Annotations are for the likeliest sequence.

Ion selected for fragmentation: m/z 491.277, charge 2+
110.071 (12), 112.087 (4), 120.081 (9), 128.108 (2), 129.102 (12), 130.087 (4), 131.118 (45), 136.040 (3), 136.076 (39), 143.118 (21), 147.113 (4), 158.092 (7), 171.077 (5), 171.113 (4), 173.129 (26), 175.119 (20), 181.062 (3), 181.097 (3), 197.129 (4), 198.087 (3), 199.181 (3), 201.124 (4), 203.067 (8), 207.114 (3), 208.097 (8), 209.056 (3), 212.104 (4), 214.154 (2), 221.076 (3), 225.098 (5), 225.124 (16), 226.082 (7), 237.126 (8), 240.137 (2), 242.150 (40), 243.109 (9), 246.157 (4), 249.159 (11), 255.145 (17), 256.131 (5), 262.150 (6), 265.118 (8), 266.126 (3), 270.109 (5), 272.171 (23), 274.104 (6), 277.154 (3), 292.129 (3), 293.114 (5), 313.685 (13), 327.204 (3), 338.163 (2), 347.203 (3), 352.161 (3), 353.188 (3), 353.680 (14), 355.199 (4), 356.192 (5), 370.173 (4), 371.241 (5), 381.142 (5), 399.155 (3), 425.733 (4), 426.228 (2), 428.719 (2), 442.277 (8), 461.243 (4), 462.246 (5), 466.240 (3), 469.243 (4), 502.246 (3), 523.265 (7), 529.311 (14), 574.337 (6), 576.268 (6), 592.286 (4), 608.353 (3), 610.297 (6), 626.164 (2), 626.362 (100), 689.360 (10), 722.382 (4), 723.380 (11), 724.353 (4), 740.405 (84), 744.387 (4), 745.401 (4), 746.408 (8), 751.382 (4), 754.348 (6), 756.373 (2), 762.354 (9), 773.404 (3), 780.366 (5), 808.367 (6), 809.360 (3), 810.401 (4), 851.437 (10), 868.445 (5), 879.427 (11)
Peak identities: 112.087 imm(R-NH3), 143.118 int. AV-CO, 158.092 y1-NH3+, 171.113 int. AV, 175.119 y1+, 197.129 int. VP, 212.104 int. NP, 214.154 a2+, 225.124 b2-NH3+, 242.150 b2+, 243.109 int. QN, 255.145 y2-NH3+, 256.131 int. PSA, 272.171 y2+, 313.685 y6++, 355.199 int. PSAV, 356.192 b3+, 370.173 int. NPSA, 371.241 y3+, 425.733 y8-H2O++, 442.277 y4+, 529.311 y5+, 608.353 y6-H2O+, 626.362 y6+, 723.380 y7-NH3+, 740.405 y7+, 851.437 y8-NH3+
Interpretation: LQNPSAVPR 99%
Formula: C42H72N14O13
Theoretical neutral mass: 980.5403 Da
Intensity explained: 49%
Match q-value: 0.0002
From protein: Insulin-like growth factor-binding protein complex acid labile subunit (IGFALS, P35858)
Measured neutral mass: 980.539 Da
Specificity: one end was not made by the enzyme
Stretches of unproven order: L1-Q2

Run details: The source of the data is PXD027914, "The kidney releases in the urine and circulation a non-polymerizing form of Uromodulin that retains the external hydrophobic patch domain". Sampled organism(s): Homo sapiens. Sample conditions: material: urine; method: Orbitrap Exploris 480, FAIMS 3 compensation voltages, 180 min gradient. For digestion, trypsin was used. Spectra were acquired by HCD fragmentation.